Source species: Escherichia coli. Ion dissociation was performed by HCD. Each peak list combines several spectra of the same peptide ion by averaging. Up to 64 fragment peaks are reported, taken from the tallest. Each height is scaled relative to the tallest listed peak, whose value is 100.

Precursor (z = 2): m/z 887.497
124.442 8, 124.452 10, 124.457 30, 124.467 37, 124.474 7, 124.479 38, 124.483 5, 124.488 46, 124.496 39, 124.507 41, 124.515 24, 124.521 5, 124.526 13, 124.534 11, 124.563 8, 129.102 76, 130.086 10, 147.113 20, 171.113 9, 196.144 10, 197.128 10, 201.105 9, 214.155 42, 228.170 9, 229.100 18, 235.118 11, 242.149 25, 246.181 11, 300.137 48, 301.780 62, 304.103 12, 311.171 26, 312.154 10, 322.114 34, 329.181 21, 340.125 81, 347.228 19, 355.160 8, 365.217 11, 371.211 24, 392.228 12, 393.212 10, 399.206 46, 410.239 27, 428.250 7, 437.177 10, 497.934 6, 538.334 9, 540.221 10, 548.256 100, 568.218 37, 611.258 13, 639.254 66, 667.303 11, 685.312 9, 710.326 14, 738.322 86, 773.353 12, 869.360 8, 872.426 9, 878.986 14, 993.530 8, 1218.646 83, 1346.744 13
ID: QISVKPQGYQQAVTVK [high, 99%]
Modifications: none
Molecular formula: C79H132N22O24
Bond coverage: 8 of 15
Order not shown by the fragments: Q1-I2, P6-Q7, G8-V13
Matched peaks: 1218.646: y11 | 129.102: y1-H2O | 214.155: a2 | 410.239: b4-H2O | 311.171: b3-H2O | 242.149: b2 | 329.181: b3 | 147.113: y1 | 347.228: y3 | 878.986: precursor-NH3^2 | 1346.744: y12 | 246.181: y2 | 312.154: b3-NH3 | 130.086: y1-NH3 | 228.170: y2-H2O | 538.334: b5-H2O | 993.530: y9 | 428.250: b4